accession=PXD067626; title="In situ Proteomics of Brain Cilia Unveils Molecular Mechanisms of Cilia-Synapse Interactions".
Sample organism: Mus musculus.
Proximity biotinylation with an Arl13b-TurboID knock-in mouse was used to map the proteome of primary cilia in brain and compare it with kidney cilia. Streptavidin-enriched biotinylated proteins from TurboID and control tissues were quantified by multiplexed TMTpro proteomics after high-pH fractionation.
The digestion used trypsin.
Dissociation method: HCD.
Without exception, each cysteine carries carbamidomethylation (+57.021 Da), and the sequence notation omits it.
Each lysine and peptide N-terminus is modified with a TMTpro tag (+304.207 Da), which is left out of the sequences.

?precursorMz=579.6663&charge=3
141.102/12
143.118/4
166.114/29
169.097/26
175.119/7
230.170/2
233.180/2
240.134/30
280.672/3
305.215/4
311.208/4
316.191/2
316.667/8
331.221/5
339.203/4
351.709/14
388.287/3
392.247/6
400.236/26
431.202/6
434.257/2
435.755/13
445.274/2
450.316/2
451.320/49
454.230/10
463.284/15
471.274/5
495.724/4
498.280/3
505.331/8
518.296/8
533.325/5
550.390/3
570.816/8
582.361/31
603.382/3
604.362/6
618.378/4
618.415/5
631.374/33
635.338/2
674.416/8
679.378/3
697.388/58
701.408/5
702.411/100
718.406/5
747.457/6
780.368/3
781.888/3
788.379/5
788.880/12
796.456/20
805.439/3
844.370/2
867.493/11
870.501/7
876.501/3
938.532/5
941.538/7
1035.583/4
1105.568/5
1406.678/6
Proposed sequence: SAPAAPAAVDMK (confidence 99%)
Modifications: only the fixed ones
Calculated monoisotopic mass: 1735.9788 Da
Mass error: -1.0 ppm
Backbone bonds with an ion: 10 of 11
Organism: Mus musculus
Precursor neutral mass: 1735.977 Da
Peak assignments:
y1: 451.320
y2: 582.361
y3: 697.388
y4: 796.456
y5: 867.493
y6: 938.532
y7: 1035.583
y7++: 518.296
b1: 392.247
b2: 463.284
b4: 631.374
b5: 702.411
b7: 870.501
b8: 941.538
y3-H2O: 679.378
b2-H2O: 445.274
a4: 603.382
a5: 674.416
internal-AP-CO: 141.102
internal-AP: 169.097
internal-APA: 240.134
internal-PAAV: 339.203
internal-PAAVD: 454.230
intact tag: 305.215